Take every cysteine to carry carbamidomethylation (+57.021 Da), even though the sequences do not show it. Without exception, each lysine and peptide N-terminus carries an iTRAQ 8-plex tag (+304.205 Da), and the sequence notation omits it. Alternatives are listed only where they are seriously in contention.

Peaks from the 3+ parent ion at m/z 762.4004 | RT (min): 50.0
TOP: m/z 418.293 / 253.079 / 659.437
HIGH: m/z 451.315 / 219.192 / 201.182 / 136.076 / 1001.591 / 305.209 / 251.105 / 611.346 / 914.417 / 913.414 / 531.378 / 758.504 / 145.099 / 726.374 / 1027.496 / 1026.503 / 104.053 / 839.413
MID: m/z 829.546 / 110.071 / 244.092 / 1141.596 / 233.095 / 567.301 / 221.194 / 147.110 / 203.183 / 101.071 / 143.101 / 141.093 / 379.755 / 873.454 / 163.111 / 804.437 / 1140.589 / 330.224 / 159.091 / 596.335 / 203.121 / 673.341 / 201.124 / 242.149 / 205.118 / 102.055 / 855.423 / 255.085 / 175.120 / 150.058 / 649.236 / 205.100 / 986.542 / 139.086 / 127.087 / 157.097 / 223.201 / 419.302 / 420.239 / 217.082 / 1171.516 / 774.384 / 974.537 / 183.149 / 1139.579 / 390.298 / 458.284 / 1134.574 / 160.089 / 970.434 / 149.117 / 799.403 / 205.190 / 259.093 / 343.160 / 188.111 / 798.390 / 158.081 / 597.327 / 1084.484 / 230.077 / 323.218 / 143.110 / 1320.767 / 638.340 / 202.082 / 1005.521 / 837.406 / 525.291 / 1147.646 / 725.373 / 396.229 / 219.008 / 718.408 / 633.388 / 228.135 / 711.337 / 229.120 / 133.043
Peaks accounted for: y1+ +K = 451.315, y2+ +C = 611.346, y3+ +D = 726.374, y4+ +E = 855.423, y5+ +D = 970.434, y6+ +N = 1084.484, y7+ +S = 1171.516, b1+ +I = 418.293, b2+ +L = 531.378, b3+ +Q = 659.437, b4+ +V = 758.504, b5+ +A = 829.546, b7+ +GD = 1001.591, y4-H2O+ = 837.406, a1+ = 390.298, int VAG = 228.135, int AGD = 244.092, int VAGD = 343.160, imm. Q = 101.071, imm. E = 102.055, imm. C(cam) = 133.043
Ranking:
  ILQVAGDLSNDEDCK [high, 99%]
Theoretical neutral mass: 2284.1830 Da
Error: -1.6 ppm
Cleavages seen: 13 of 14
Neutral mass: 2284.179 Da
Order not fixed by the main ion series: G6-D7

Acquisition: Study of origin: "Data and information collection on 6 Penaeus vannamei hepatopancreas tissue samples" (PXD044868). The sample comes from Penaeus vannamei. Conditions of this sample: material: hepatopancreas; treatment: white spot syndrome virus infection; time: 12 h post infection. Enzyme used for proteolysis: trypsin. Source instrument: Q Exactive HF.